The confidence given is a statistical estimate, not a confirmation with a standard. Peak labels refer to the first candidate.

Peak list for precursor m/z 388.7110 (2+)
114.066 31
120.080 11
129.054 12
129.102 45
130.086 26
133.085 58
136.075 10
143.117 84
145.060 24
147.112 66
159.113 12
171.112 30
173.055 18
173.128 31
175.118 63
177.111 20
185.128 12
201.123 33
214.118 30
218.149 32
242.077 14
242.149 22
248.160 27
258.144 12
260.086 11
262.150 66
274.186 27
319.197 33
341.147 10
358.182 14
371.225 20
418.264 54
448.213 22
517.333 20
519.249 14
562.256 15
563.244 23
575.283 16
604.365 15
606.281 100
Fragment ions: {"147.112": "y1", "248.160": "y2", "319.197": "y3", "418.264": "y4", "517.333": "y5", "604.365": "y6", "173.055": "b2", "260.086": "b3", "129.102": "y1-H2O", "130.086": "y1-NH3", "201.123": "y4-NH3^2", "242.077": "b3-H2O", "341.147": "b4-H2O", "145.060": "a2", "371.225": "int(VVAT)"}
Shortlist:
#1 DGSVVATK: very strong
Elemental formula: C32H57N9O13
Precursor error: -0.2 ppm
Explained intensity: 35%
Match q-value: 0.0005
Organism: Vibrio cholerae
Measured neutral mass: 775.407 Da
Order taken from the database: D1-G2

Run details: The biological source of the sample is Vibrio cholerae O1 biovar El Tor str. N16961. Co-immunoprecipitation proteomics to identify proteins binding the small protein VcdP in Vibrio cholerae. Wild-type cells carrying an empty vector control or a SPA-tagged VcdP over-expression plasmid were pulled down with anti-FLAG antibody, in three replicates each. Sample details: material: cell lysate immunoprecipitate; genotype: wild type with SPA-tagged vcdP over-expression plasmid; treatment: anti-FLAG pull-down; medium: LB; time: mid-log phase. For digestion, trypsin was used. Spectra were acquired by HCD fragmentation; the instrument was Q Exactive Plus.